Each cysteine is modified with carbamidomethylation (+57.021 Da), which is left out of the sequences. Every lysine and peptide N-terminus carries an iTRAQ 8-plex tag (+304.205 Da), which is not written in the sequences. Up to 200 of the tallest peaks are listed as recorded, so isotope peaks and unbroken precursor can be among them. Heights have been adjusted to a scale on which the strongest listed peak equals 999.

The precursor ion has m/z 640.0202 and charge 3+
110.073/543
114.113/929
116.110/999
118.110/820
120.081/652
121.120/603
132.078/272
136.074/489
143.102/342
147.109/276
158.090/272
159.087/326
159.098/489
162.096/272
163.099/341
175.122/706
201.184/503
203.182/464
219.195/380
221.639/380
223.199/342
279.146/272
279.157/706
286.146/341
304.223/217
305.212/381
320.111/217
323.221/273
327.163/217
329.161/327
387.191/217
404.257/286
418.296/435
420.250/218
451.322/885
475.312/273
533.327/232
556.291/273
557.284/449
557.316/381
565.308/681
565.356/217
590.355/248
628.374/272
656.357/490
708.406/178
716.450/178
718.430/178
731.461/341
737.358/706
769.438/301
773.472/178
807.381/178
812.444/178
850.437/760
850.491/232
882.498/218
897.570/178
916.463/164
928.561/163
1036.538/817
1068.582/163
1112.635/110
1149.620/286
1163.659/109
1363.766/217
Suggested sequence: HDVILWLGDLNYR (0.99)
PTMs: only the fixed ones; Formula: C82[13C]7H136N23[15N]O23; Matched intensity: 45%; Backbone bonds with an ion: 9 of 12; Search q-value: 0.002; Protein match: phosphoinositide 5-phosphatase (INPP5B, A0ABI8AKT4); Residues the ladder does not order: G8-D9, L10-Y12
Fragment ions: 110.073 (immonium H); 114.113 (tag reporter); 116.110 (tag reporter); 118.110 (tag reporter); 121.120 (tag reporter); 136.074 (immonium Y); 158.090 (y(1)-NH3); 175.122 (y(1)); 221.639 (b(1)++); 279.157 (b(2)++); 305.212 (whole tag); 565.308 (y(4)); 628.374 (a(3)); 656.357 (b(3)); 737.358 (y(6)); 769.438 (b(4)); 850.437 (y(7)); 1036.538 (y(8)); 1149.620 (y(9))

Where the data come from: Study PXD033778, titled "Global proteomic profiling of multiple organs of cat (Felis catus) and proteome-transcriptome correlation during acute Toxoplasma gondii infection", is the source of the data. Species: Felis catus. Recorded for this sample: time: 7 days post-infection. The protease here was trypsin. MS/MS acquired on TripleTOF 5600.